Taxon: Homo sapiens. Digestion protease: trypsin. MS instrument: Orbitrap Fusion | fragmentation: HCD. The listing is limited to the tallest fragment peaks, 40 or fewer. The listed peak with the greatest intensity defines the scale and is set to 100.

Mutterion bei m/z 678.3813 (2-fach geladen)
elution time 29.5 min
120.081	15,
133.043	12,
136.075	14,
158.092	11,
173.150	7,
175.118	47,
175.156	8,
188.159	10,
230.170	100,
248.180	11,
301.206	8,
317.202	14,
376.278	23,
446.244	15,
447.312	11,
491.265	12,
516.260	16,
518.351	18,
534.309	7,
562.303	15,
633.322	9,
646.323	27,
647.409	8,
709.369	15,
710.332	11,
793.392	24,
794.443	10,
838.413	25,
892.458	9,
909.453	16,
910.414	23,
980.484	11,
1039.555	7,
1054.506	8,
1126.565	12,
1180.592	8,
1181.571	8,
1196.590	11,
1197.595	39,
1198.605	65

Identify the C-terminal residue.
Lysine [K].

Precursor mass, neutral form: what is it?
1354.748 Da, where the mass equals 2 times (m/z − 1.00728).

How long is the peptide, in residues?
9 residues long.

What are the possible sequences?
{"(tmt)-SSSAFEAAK(tmt)": "secure"}

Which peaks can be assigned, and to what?
120.08: immonium F | 230.17: whole tag | 317.20: b_1 | 376.28: y_1 | 447.31: y_2 | 491.27: b_3 | 518.35: y_3 | 534.31: a_4 | 562.30: b_4 | 709.37: b_5 | 838.41: b_6 | 909.45: b_7 | 980.48: b_8 | 1039.56: y_8

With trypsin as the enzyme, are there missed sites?
There are none.

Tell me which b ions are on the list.
b1, b3, b4, b5, b6, b7 and b8.

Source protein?
NEDD4-like E3 ubiquitin-protein ligase WWP1 (WWP1, Q9H0M0), residues 320 to 328.